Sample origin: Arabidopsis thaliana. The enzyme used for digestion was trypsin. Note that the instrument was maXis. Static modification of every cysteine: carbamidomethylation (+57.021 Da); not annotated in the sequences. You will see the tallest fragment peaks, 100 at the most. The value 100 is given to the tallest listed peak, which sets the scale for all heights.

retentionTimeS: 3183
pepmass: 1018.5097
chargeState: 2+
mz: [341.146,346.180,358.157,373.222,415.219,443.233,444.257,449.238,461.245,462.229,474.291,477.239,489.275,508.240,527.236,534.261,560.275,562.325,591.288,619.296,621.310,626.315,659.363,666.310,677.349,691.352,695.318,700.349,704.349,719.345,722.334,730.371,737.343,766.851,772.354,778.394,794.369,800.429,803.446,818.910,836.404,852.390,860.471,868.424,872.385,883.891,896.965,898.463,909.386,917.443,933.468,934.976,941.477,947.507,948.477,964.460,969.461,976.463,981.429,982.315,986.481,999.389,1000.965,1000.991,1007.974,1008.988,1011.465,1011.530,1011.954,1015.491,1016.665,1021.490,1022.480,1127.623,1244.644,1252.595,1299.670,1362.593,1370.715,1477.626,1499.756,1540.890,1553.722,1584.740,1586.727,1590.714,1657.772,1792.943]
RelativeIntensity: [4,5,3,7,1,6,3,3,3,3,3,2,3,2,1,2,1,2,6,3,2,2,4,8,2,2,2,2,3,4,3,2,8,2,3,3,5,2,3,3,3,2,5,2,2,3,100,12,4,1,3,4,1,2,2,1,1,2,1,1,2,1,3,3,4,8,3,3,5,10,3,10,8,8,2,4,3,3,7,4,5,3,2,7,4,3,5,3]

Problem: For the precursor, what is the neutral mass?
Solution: The expression (m/z − 1.00728) × 2 evaluates to 2035.005 Da.

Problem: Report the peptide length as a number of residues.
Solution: A total of 20 residues.

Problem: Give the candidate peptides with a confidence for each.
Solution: DQPPVEAGDGPIGLVM[Oxidation]APTR, 99%

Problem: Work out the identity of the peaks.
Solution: [(373.222, "y_3"), (444.257, "y_4"), (591.288, "y_5"), (803.446, "y_7"), (860.471, "y_8"), (1127.623, "y_11"), (1299.670, "y_13"), (1370.715, "y_14"), (1499.756, "y_15"), (1792.943, "y_18"), (896.965, "y_18(2+)"), (341.146, "b_3"), (666.310, "b_6"), (737.343, "b_7"), (794.369, "b_8"), (909.386, "b_9"), (677.349, "y_14-17(2+)"), (719.345, "b_7-18")]

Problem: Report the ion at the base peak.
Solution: The signal at m/z 896.965 is annotated y_18(2+): the last 18 residues (PPVEAGDGPIGLVMAPTR), charge 2+.

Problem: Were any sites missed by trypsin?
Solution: It has none.